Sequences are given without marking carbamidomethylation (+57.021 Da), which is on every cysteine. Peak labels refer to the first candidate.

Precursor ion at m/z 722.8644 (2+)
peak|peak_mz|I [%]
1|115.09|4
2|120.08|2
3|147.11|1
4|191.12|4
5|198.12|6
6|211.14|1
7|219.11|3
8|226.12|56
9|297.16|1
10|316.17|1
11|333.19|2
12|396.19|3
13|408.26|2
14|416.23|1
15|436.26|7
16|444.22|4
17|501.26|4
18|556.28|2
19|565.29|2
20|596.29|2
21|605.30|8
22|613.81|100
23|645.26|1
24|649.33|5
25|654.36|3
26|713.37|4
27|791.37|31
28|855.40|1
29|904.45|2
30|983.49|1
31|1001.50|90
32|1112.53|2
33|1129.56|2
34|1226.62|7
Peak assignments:
y12++ 613.81
y10 1001.50
internal PQ 226.12
y8 791.37
y12-NH3++ 605.30
internal PQPL 436.26
y12 1226.62
internal PQ-CO 198.12
y13++ 649.33
b4 444.22
y10++ 501.26
a2 191.12
b2 219.11
b6 654.36
y8++ 396.19
y11++ 565.29
y11-H2O++ 556.28
y11-NH3 1112.53
y9 904.45
imm. F 120.08
y11 1129.56
internal PL 211.14
y10-H2O 983.49
a4 416.23
internal APQ 297.16
b3 316.17
y1 147.11
Likeliest peptide: FAPQPLPGGGNFDK (prob. 99%)
Modified residues: none
Elemental formula: C67H97N17O19
Theoretical neutral mass: 1443.7147 Da
Precursor error: -0.3 ppm
Share of listed intensity explained: 96%
Order not fixed by the main ion series: P7-D13

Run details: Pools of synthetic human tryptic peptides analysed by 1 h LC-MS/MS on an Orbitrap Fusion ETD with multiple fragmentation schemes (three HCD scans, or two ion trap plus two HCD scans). Conditions of this sample: run type: standard. Fragmented using HCD. Source: synthetic peptides.